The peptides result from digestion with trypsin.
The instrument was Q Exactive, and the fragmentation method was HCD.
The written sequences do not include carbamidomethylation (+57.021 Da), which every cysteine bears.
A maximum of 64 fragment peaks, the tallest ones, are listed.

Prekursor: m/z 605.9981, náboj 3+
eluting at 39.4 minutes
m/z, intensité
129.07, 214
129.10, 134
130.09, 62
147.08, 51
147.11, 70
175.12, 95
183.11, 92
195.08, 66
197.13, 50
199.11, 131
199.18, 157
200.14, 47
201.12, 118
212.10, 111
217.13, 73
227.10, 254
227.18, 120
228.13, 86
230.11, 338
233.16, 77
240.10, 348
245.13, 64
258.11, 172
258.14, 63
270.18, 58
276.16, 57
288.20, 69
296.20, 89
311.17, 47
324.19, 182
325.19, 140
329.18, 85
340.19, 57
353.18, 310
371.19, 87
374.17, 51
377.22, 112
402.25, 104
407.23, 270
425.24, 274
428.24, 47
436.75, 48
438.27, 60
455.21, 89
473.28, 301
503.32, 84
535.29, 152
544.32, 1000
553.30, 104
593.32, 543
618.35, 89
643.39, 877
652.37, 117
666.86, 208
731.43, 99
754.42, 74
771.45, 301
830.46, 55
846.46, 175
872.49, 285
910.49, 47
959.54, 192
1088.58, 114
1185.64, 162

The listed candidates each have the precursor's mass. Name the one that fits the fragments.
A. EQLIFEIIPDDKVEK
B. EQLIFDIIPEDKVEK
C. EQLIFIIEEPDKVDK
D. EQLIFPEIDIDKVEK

D, EQLIFPEIDIDKVEK.

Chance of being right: 99%
Peak annotations:
ion	m/z
y1-H2O	129.10
y1-NH3	130.09
y1	147.11
a2	230.11
b2-H2O	240.10
b2	258.11
y2-H2O	258.14
y2	276.16
internal PEI	340.19
b3-H2O	353.18
b3	371.19
internal FPE	374.17
internal PEID	455.21
y4	503.32
y10²⁺	593.32
y5	618.35
y11²⁺	666.86
y6	731.43
y7	846.46
y8	959.54
y9	1088.58
y10	1185.64
Probably mixed in: QLVTQVAANIR/2 at m/z 606.86, with y1 175.12, y2 288.20, y3 402.25, y4 473.28, y5 544.32, y6 643.39, y7 771.45, y8 872.49